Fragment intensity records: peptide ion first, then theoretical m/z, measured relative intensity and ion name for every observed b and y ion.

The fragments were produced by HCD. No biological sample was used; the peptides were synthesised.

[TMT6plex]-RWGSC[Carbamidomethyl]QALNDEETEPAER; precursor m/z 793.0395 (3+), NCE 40
175.119,98 = y1
304.162,5 = y2
358.706,4 = b4^2
375.199,5 = y3
386.271,13 = b1
438.721,14 = b5^2
472.251,100 = y4
502.750,70 = b6^2
538.269,48 = b7^2
594.811,11 = b8^2
601.294,13 = y5
651.832,15 = b9^2
702.342,36 = y6
709.346,38 = b10^2
716.404,8 = b4
773.867,9 = b11^2
831.384,29 = y7
838.388,8 = b12^2
876.435,10 = b5
960.427,31 = y8
1004.493,20 = b6
1102.000,5 = b17^2
1188.615,6 = b8
1189.497,27 = y10
1302.581,11 = y11
1373.618,5 = y12

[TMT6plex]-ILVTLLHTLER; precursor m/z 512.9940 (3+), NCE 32
175.119,17 = y1
304.162,3 = y2
328.180,64 = y5^2
343.254,7 = b1
384.722,17 = y6^2
417.246,18 = y3
441.264,5 = y7^2
456.338,21 = b2
491.788,4 = y8^2
510.344,12 = b7^2
518.293,83 = y4
555.407,33 = b3
560.868,8 = b8^2
597.864,2 = y10^2
655.352,100 = y5
656.454,68 = b4
681.932,5 = b10^2
768.436,31 = y6
769.539,63 = b5
881.520,7 = y7
882.623,40 = b6
982.568,5 = y8

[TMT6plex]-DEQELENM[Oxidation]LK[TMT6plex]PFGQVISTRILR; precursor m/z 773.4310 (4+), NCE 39
175.119,88 = y1
288.203,6 = y2
329.722,6 = y5^2
345.197,36 = b1
373.238,6 = y6^2
401.287,9 = y3
429.780,6 = y7^2
474.240,30 = b2
479.314,6 = y8^2
543.343,3 = y9^2
571.854,9 = y10^2
582.031,12 = y13^3
602.298,36 = b3
619.726,18 = y14^3
645.388,9 = y11^2
693.914,82 = y12^2
706.752,6 = y16^3
731.341,100 = b4
745.468,9 = y6
787.461,3 = y18^3
844.425,39 = b5
852.948,15 = b10^2
858.552,6 = y7
872.543,12 = y13^2
972.868,6 = b21^3
973.468,30 = b6
1087.510,15 = b7
1386.822,12 = y12

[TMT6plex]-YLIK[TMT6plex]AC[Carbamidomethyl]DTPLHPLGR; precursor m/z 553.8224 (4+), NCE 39
175.119,20 = y1
221.642,11 = y4^2
232.140,5 = y2
290.172,16 = y5^2
345.224,9 = y3
346.714,1 = y6^2
393.234,7 = b1
395.240,3 = y7^2
442.277,100 = y4
445.764,3 = y8^2
488.833,27 = b4^2
506.318,11 = b2
524.352,16 = b5^2
579.336,19 = y5
604.367,7 = b6^2
619.402,5 = b3
661.881,65 = b7^2
692.420,7 = y6
712.405,30 = b8^2
760.931,6 = b9^2
789.473,7 = y7
817.473,14 = b10^2

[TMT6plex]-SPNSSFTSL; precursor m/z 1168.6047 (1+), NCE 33
219.134,2 = y2
317.202,100 = b1
320.182,3 = y3
414.255,2 = b2
467.250,1 = y4
528.298,36 = b3
615.330,45 = b4
641.314,1 = y6
702.362,68 = b5
849.430,59 = b6
852.410,47 = y8
950.478,49 = b7
1037.510,29 = b8

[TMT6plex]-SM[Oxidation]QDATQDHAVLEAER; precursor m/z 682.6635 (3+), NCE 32
175.119,33 = y1
317.202,4 = b1
375.199,26 = y3
462.749,52 = y8^2
464.238,4 = b2
504.241,22 = y4
520.262,15 = y9^2
584.291,26 = y10^2
592.296,4 = b3
617.325,59 = y5
630.280,48 = b9^2
634.815,15 = y11^2
665.798,48 = b10^2
670.334,33 = y12^2
707.323,33 = b4
715.333,30 = b11^2
716.394,89 = y6
771.875,11 = b12^2
778.360,19 = b5
787.431,100 = y7
836.396,15 = b13^2
871.914,4 = b14^2
879.408,15 = b6
924.490,30 = y8
936.436,7 = b15^2
1007.467,7 = b7
1039.517,26 = y9
1122.494,33 = b8
1167.575,11 = y10
1268.623,4 = y11

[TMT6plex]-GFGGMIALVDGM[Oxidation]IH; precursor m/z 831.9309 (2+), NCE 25
156.077,100 = y1
269.161,30 = y2
287.192,2 = b1
416.196,4 = y3
434.260,5 = b2
473.218,42 = y4
491.282,2 = b3
548.303,2 = b4
588.245,20 = y5
679.344,8 = b5
687.313,9 = y6
688.839,1 = y13^2
792.428,17 = b6
863.465,20 = b7
871.434,5 = y8
976.549,19 = b8
984.518,2 = y9
1075.617,18 = b9
1190.644,27 = b10
1247.666,5 = b11
1394.701,11 = b12
1507.785,16 = b13

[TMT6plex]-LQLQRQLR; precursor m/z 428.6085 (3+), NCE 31
175.119,76 = y1
286.685,4 = y4^2
288.203,17 = y2
343.254,41 = b1
350.714,4 = y5^2
407.256,7 = y6^2
416.262,35 = y3
434.782,35 = b5^2
471.313,100 = b2
498.811,46 = b6^2
555.353,78 = b7^2
584.397,33 = b3
700.421,2 = y5
712.456,9 = b4

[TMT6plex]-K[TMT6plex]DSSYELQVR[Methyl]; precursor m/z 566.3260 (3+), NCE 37
189.135,63 = y1
288.203,6 = y2
294.218,7 = b1^2
351.731,100 = b2^2
395.247,10 = b3^2
416.262,5 = y3
438.763,16 = b4^2
520.295,22 = b5^2
529.346,18 = y4
584.816,94 = b6^2
587.428,1 = b1
641.358,41 = b7^2
658.388,8 = y5
702.455,1 = b2
705.387,37 = b8^2
754.922,5 = b9^2
821.452,6 = y6
876.519,1 = b4
908.484,5 = y7
995.516,19 = y8
1110.543,5 = y9
1168.625,3 = b6
1281.709,2 = b7

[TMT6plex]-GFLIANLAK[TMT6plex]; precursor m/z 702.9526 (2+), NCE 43
287.192,44 = b1
376.276,54 = y1
434.260,94 = b2
447.313,40 = y2
547.344,100 = b3
560.397,19 = y3
660.428,50 = b4
674.440,20 = y4
731.465,27 = b5
745.477,32 = y5
845.508,37 = b6
858.561,12 = y6
958.592,11 = b7
971.645,5 = y7
1029.629,6 = b8
1118.714,2 = y8

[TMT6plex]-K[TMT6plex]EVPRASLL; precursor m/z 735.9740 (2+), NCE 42
132.102,7 = y1
245.186,14 = y2
280.182,4 = y5^2
456.800,9 = b4^2
534.850,42 = b5^2
559.356,61 = y5
570.369,7 = b6^2
587.428,57 = b1
613.885,20 = b7^2
656.409,100 = y6
670.427,17 = b8^2
716.471,93 = b2
755.477,58 = y7
815.539,42 = b3
884.520,17 = y8
912.592,4 = b4